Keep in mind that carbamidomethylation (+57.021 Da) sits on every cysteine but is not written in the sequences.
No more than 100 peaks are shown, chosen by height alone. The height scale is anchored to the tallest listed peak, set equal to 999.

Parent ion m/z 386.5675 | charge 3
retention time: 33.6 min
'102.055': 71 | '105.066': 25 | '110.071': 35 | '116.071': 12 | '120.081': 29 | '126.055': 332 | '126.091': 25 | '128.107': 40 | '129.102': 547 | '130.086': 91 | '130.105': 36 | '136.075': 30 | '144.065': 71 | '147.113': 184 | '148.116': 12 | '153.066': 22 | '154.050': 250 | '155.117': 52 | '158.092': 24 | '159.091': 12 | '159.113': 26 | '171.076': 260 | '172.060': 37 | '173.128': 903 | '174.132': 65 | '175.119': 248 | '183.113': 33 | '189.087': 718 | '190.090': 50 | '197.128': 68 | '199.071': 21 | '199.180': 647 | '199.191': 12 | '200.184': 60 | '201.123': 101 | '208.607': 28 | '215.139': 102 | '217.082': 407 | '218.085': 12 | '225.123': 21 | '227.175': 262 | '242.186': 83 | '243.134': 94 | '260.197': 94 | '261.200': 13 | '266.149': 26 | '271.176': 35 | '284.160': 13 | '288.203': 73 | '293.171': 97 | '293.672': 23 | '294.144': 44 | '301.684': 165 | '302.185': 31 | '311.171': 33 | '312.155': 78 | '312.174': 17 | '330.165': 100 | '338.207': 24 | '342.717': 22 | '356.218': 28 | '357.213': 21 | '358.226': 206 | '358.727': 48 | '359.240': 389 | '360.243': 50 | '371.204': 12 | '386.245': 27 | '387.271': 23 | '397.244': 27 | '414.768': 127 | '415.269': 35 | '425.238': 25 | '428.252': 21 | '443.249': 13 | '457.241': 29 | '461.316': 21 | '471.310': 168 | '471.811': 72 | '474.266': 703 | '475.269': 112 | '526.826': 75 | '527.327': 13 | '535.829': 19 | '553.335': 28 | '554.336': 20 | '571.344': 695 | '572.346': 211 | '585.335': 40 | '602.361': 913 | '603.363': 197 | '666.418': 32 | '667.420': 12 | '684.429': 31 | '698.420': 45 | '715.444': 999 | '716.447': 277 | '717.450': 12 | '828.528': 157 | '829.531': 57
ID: SELIIKDALR
Estimated confidence: almost certain, 99%
Modified residues: none; Elemental formula: C51H92N14O16; Bond coverage: 9 of 9; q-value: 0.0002; Source protein: Titin (TTN, Q8WZ42); Position in protein: 16086-16095; Organism: Homo sapiens; Neutral mass: 1156.681 Da; Residues the ladder does not order: none
Matched peaks:
102.055	immonium E
158.092	y(1)-NH3
175.119	y(1)
189.087	a(2)
190.090	a(2) iso1
199.071	b(2)-H2O
199.180	internal LI-CO
200.184	internal LI-CO iso1
215.139	internal EL-CO
217.082	b(2)
218.085	b(2) iso1
225.123	internal EL-H2O
227.175	internal LI
242.186	internal IK
243.134	internal EL
271.176	y(2)-NH3
288.203	y(2)
293.171	y(5)-NH3++
293.672	y(5)-NH3++ iso1
301.684	y(5)++
302.185	y(5)++ iso1
312.155	b(3)-H2O
330.165	b(3)
338.207	internal ELI-H2O
342.717	b(6)++
356.218	internal ELI
357.213	internal IKD
358.226	y(6)++
358.727	y(6)++ iso1
359.240	y(3)
360.243	y(3) iso1
414.768	y(7)++
415.269	y(7)++ iso1
425.238	b(4)-H2O
428.252	internal IKDA
443.249	b(4)
457.241	y(4)-NH3
471.310	y(8)++
471.811	y(8)++ iso1
474.266	y(4)
475.269	y(4) iso1
526.826	y(9)-H2O++
527.327	y(9)-H2O++ iso1
535.829	y(9)++
585.335	y(5)-NH3
602.361	y(5)
603.363	y(5) iso1
666.418	b(6)-H2O
667.420	b(6)-H2O iso1
684.429	b(6)
698.420	y(6)-NH3
715.444	y(6)
716.447	y(6) iso1
717.450	y(6) iso2
828.528	y(7)
829.531	y(7) iso1

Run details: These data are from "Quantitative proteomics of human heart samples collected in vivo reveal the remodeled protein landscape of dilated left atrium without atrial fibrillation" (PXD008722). Sample source (organism): Homo sapiens. Sample details: material: right atrium biopsy; clinical group: mitral valve regurgitation; fraction: 1. Cleaved with trypsin. The peptide ions were fragmented by HCD; the mass spectrometer was Q Exactive.